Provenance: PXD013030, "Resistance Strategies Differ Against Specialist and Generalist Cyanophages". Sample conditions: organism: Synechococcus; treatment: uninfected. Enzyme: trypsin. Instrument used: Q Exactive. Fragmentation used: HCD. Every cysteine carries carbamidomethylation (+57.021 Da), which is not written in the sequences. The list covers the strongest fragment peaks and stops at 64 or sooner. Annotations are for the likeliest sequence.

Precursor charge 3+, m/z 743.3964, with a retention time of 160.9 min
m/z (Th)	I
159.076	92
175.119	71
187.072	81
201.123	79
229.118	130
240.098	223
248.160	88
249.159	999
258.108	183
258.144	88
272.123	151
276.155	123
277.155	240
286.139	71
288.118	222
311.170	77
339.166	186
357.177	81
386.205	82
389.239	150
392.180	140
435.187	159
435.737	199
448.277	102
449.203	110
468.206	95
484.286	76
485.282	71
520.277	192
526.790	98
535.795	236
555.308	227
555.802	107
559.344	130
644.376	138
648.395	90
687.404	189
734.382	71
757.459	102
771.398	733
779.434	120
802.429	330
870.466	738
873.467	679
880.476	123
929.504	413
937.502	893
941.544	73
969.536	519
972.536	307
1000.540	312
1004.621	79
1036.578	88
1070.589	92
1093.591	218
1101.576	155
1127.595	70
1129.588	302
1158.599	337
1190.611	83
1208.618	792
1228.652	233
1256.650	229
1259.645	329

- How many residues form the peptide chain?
  Length: 21 residues.

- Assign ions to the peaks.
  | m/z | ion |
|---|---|
| 276.155 | y2 +EK |
| 389.239 | y3 +I |
| 559.344 | y5 +GL |
| 687.404 | y6 +Q |
| 802.429 | y7 +D |
| 873.467 | y8 +A |
| 972.536 | y9 +V |
| 1101.576 | y10 +E |
| 1158.599 | y11 +G |
| 1259.645 | y12 +T |
| 484.286 | b4 |
| 771.398 | b7 +ATD |
| 386.205 | b7 2+ |
| 870.466 | b8 +V |
| 435.737 | b8 2+ |
| 969.536 | b9 +V |
| 1070.589 | b10 +T |
| 535.795 | b10 2+ |
| 1127.595 | b11 +G |
| 1256.650 | b12 +E |
| 258.144 | y2-H2O |
| 526.790 | b10-H2O 2+ |
| 941.544 | a9 |
| 1228.652 | a12 |
| 159.076 | internal-TG |
| 187.072 | internal-GE |
| 201.123 | internal-VT |
| 229.118 | internal-EV |
| 286.139 | internal-GEV |
| 288.118 | internal-ATD |
| 357.177 | internal-GEVA |

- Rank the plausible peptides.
  RDVLATDVVTGEVADQGLIEK
How sure: very high, 99%
Another precursor seems to contribute: YIDGVGTMSLSITK (2+, m/z 742.89): y2 248.160, b2 277.155, b3 392.180, y4 448.277, b4 449.203, y6 648.395, y7 779.434, y8 880.476, y9 937.502, y11 1093.591, y12 1208.618